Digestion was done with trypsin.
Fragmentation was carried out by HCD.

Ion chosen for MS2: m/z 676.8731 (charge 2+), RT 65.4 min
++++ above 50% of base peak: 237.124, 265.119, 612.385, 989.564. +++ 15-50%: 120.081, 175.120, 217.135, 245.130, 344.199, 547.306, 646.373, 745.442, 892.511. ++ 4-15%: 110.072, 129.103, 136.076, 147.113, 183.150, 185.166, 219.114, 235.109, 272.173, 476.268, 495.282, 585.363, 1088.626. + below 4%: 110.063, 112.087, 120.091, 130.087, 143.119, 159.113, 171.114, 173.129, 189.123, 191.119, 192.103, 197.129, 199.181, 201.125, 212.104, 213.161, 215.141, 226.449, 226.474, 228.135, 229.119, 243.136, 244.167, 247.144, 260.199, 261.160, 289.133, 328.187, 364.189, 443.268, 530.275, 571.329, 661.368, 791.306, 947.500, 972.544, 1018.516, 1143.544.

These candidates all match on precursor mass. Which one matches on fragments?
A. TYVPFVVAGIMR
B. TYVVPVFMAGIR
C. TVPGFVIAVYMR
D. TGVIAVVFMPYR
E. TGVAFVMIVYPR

Answer: A
Matched b and y ion counts: 11 for A, 7 for B, 2 for C, 1 for D and 2 for E.

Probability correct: 99%
Marked peaks:
mz,ion
112.087,Imm-R-NH3
120.081,Imm-F
136.076,Imm-Y
143.119,internal VA-CO
171.114,internal VA
175.120,y1
197.129,internal VP
217.135,internal PF-CO
228.135,internal VAG
237.124,a2
245.130,internal PF
247.144,internal FV
265.119,b2
289.133,y2-NH3
344.199,internal VPF
364.189,b3
443.268,internal VPFV
476.268,y4
495.282,y9++
530.275,y5-NH3
547.306,y5
571.329,internal PFVVAG
646.373,y6
745.442,y7
892.511,y8
972.544,y9-NH3
989.564,y9
1088.626,y10